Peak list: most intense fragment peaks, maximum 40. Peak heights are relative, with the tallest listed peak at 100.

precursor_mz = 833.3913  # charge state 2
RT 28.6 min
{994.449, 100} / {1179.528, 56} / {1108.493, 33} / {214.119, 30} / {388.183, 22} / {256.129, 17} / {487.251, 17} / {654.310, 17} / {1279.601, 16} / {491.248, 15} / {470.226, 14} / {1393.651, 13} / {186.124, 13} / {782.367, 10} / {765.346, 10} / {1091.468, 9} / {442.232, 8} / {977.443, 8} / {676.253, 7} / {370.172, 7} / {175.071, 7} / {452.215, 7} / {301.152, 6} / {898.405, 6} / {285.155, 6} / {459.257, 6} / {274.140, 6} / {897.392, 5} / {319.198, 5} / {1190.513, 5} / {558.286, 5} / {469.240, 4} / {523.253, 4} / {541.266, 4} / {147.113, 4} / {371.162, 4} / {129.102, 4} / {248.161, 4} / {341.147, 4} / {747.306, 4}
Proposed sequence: SSVNVANPDQYGDATK (prob. 99%)
Chemical formula: C69H108N20O28 | Theoretical neutral mass: 1664.7642 Da | Matched intensity: 86% | Cleavages seen: 13 of 15 | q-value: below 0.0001 | Protein match: DUF1760-domain-containing protein (SMACR_06706, A0A8S8ZS71) | Residues: 186-201 | Order taken from the database: G12-D13
Ion assignments:
{994.449, 100} (y9) / {1179.528, 56} (y11) / {1108.493, 33} (y10) / {214.119, 30} (internal-VN) / {388.183, 22} (b4) / {256.129, 17} (b3-H2O) / {487.251, 17} (b5) / {654.310, 17} (y6) / {1279.601, 16} (unknown) / {491.248, 15} (y5) / {470.226, 14} (b5-NH3) / {1393.651, 13} (unknown) / {186.124, 13} (internal-VN-CO) / {782.367, 10} (y7) / {765.346, 10} (y7-NH3) / {1091.468, 9} (y10-NH3) / {442.232, 8} (unknown) / {977.443, 8} (unknown) / {676.253, 7} (internal-PDQYGD) / {370.172, 7} (b4-H2O) / {175.071, 7} (b2) / {452.215, 7} (unknown) / {301.152, 6} (internal-SVN) / {898.405, 6} (unknown) / {285.155, 6} (internal-NVA) / {459.257, 6} (a5) / {274.140, 6} (b3) / {897.392, 5} (y8) / {319.198, 5} (y3) / {1190.513, 5} (unknown) / {558.286, 5} (b6) / {469.240, 4} (b5-H2O) / {523.253, 4} (unknown) / {541.266, 4} (b6-NH3) / {147.113, 4} (y1) / {371.162, 4} (unknown) / {129.102, 4} (y1-H2O) / {248.161, 4} (y2) / {341.147, 4} (internal-PDQ) / {747.306, 4} (unknown)

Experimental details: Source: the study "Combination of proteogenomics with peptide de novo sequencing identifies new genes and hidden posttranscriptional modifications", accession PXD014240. This one is from Sordaria macrospora. Recorded for this sample: strain: R19027 (wild type); genotype: wild type; genome: PRJNA391581; material: mycelium; time: 7 days; medium: BMM liquid medium; method: trypsin digestion, pH 8. Protease: trypsin.